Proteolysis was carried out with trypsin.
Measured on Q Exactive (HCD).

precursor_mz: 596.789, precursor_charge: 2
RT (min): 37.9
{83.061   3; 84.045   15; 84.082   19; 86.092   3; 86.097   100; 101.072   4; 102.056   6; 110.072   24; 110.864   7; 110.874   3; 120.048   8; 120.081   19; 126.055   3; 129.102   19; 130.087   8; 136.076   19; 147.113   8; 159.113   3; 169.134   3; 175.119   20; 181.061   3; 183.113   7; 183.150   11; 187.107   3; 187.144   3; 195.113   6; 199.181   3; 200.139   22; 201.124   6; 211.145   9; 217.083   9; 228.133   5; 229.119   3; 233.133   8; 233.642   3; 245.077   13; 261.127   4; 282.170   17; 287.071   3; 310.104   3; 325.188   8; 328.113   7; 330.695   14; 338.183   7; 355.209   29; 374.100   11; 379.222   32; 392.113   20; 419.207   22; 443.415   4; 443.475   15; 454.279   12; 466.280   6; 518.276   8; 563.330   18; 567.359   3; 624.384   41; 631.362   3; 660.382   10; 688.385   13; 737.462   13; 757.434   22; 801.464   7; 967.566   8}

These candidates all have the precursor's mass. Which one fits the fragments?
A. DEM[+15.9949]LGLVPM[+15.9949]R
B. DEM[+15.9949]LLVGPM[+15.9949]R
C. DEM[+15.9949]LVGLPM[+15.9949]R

DEM[+15.9949]LGLVPM[+15.9949]R, option A.

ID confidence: confident
Fragment annotation:
86.097 → immonium L/I
624.384 → y6-CH4SO
355.209 → y3-CH4SO
419.207 → y3
175.119 → y1
392.113 → b3
84.045 → immonium E-H2O
245.077 → b2
688.385 → y6
454.279 → y4-CH4SO
374.100 → b3-H2O
217.083 → a2
518.276 → y4
801.464 → y7
328.113 → b3-CH4SO
102.056 → immonium E
631.362 → y5
567.359 → y5-CH4SO